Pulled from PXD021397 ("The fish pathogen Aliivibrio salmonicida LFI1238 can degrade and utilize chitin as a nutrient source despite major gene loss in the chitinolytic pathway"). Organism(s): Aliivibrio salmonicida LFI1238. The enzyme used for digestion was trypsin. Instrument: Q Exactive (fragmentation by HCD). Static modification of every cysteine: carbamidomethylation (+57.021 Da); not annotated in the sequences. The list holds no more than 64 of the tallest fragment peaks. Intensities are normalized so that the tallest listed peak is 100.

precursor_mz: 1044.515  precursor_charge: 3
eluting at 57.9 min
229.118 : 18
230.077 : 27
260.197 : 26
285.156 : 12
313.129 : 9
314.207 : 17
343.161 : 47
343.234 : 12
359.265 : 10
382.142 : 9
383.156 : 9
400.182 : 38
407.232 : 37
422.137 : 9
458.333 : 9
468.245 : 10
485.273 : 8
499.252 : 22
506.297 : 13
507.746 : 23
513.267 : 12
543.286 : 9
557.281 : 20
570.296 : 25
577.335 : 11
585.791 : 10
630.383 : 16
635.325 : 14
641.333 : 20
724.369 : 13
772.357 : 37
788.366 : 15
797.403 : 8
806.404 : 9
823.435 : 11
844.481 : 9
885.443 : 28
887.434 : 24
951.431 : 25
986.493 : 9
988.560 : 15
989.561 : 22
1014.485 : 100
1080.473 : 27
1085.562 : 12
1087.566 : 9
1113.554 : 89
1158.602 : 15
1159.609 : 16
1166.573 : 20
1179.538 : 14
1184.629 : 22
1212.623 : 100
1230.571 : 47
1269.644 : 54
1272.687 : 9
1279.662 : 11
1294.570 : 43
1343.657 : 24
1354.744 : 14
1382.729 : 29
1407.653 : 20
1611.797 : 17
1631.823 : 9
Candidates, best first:
* ASVERNDIEVVGINDLIDVEYM(ox)AYM(ox)LK (prob. 0.99)
Formula: C136H219N33O47S2
Theoretical neutral mass: 3130.5203 Da
Matched intensity: 79%
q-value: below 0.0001
Protein match: Glyceraldehyde-3-phosphate dehydrogenase (gap, B6ENP0)
Precursor neutral mass: 3130.523 Da
Residues whose order the peaks leave open: A1-R5, N6-D7, N14-D15, L26-K27
What each peak is:
b9 1014.49
b11 1212.62
b10 1113.55
b12 1269.64
int(NDI) 343.16
y10-CH4SO 1230.57
y10 1294.57
int(GIND) 400.18
y3 407.23
b7 772.36
b13 1382.73
b8 885.44
int(ND) 230.08
y8 1080.47
y2 260.20
y7 951.43
y4 570.30
y7-CH4SO 887.43
y11-CH4SO 1343.66
b9++ 507.75
a11 1184.63
y11 1407.65
y5 641.33
b10++ 557.28
int(VE) 229.12
b15 1611.80
y6 788.37
y9 1179.54
b12++ 635.33
y4-CH4SO 506.30
y6-CH4SO 724.37
a10 1085.56
int(GIN) 285.16
y3-CH4SO 343.23
y5-CH4SO 577.34
int(YM(ox)A) 382.14
b15++ 806.40
b5 543.29
a9 986.49
b15-H2O++ 797.40